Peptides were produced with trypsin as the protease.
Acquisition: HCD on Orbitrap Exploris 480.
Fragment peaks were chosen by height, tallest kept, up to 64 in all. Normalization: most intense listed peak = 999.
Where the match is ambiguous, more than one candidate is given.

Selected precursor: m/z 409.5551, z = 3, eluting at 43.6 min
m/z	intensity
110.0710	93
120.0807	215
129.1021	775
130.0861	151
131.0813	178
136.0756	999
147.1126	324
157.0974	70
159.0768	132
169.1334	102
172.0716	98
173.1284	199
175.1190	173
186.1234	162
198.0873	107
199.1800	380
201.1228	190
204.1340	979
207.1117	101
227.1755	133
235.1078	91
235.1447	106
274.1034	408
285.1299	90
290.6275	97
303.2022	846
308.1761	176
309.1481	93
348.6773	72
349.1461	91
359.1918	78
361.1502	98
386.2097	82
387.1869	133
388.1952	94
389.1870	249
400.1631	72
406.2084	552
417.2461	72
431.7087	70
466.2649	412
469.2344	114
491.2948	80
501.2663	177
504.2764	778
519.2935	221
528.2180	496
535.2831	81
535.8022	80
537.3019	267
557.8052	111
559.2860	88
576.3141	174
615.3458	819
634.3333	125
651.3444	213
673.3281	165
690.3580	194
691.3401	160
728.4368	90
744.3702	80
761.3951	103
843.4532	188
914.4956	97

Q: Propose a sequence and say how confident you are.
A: {"KYNLGNAYVGK": "99%"}

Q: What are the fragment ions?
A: y1-H2O (129.1021), y1-NH3 (130.0861), immonium Y (136.0756), y1 (147.1126), int(VG) (157.0974), int(GN) (172.0716), y2-H2O (186.1234), y2 (204.1340), int(AY-CO) (207.1117), int(AY) (235.1078), y3 (303.2022), b3-H2O (388.1952), b3 (406.2084), y4 (466.2649), a4 (491.2948), b4 (519.2935), y5 (537.3019), b5-NH3 (559.2860), b5 (576.3141), y6 (651.3444), b6-NH3 (673.3281), b6 (690.3580), y7-NH3 (691.3401), b7-NH3 (744.3702), b7 (761.3951)
Apparently also in the isolation window: FHDQPVSIER/3 at m/z 409.87, with y1 (175.1190), b3 (400.1631), y3 (417.2461), y4 (504.2764), b4 (528.2180)